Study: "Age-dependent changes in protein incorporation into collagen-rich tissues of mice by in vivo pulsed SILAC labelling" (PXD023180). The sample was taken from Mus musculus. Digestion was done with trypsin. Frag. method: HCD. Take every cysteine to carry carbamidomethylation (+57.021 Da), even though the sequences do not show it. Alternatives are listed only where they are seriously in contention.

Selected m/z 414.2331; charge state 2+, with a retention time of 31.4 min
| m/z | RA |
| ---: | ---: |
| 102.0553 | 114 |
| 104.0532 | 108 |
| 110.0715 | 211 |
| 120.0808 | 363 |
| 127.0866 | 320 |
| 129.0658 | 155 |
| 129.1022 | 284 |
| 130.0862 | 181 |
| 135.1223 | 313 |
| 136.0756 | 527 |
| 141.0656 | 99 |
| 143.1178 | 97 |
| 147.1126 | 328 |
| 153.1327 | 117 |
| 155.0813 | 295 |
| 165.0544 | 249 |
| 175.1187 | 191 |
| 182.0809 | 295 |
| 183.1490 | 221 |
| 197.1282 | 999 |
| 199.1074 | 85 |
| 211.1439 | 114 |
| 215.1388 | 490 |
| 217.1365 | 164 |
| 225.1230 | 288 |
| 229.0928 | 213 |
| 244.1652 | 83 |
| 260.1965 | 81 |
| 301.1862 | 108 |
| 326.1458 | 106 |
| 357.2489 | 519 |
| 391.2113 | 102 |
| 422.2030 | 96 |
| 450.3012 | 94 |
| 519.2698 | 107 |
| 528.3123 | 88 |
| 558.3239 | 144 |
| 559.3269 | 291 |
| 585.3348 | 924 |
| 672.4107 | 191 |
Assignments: y1 +K = 147.11; y2 +L = 260.20; y3 +P = 357.25; y5 +GN = 528.31; y6 +G = 585.33; y1-H2O = 129.10; y1-NH3 = 130.09; b2-H2O = 225.12; a1 = 102.06; a2 = 215.14; internal GGN = 229.09; internal GGNP = 326.15
Putative peptide: ELGGNPLK
Match probability: 99%
Next best: none
Modifications: none; Molecular formula: C36H62N10O12; Calculated mass: 826.4549 Da; Intensity explained: 37%; Cleavages seen: 5 of 7; Source protein: Decorin (Dcn, P28654); Location: 175-182; Observed mass: 826.452 Da; Termini: one end was not made by the enzyme